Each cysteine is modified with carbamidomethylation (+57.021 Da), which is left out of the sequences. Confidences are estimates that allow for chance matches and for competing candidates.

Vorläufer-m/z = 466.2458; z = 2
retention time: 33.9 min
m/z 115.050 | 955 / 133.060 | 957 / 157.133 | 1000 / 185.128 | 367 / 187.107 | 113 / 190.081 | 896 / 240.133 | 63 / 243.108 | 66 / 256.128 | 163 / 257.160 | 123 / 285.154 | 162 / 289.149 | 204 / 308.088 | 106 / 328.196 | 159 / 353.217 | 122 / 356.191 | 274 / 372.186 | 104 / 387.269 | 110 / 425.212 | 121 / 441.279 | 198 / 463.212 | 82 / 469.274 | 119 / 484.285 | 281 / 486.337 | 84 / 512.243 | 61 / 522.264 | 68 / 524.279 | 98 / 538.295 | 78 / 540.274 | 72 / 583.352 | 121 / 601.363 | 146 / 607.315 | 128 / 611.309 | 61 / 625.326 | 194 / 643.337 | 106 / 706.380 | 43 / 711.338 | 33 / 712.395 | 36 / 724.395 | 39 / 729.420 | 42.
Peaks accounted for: [(115.050, "y2-H2O"), (133.060, "y2"), (157.133, "a2"), (185.128, "b2"), (187.107, "int SV"), (190.081, "y3"), (285.154, "int IGGG"), (289.149, "y4"), (328.196, "a5"), (356.191, "b5"), (441.279, "a6"), (463.212, "y6"), (469.274, "b6"), (538.295, "b7-H2O"), (625.326, "b8-H2O"), (643.337, "b8"), (724.395, "b9-H2O")]
Interpretation: AIGGGLSSVGGG
Confidence in the match: 99%
Mods: none | Calculated mass: 930.4771 Da | Error: -0.0 ppm | Matched intensity: 72% | Cleavages seen: 6 of 11 | Cleavage: one end was not made by the enzyme | Order not shown by the fragments: A1-I2

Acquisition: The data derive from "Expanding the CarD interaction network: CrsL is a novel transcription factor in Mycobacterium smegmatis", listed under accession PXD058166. The biological material was derived from Mycolicibacterium smegmatis. Sample conditions: material: cells; genotype: CarD-FLAG; treatment: anhydrotetracycline induction; dose: 1 ng/mL anhydrotetracycline; time: exponential phase (6 h); medium: Middlebrook 7H9 with 0.2% glycerol and 0.05% Tween 80; extract: anti-FLAG immunoprecipitation eluate. Proteins were subjected to digestion with trypsin. Peptides were fragmented with HCD and the spectra were recorded on Orbitrap Fusion Lumos.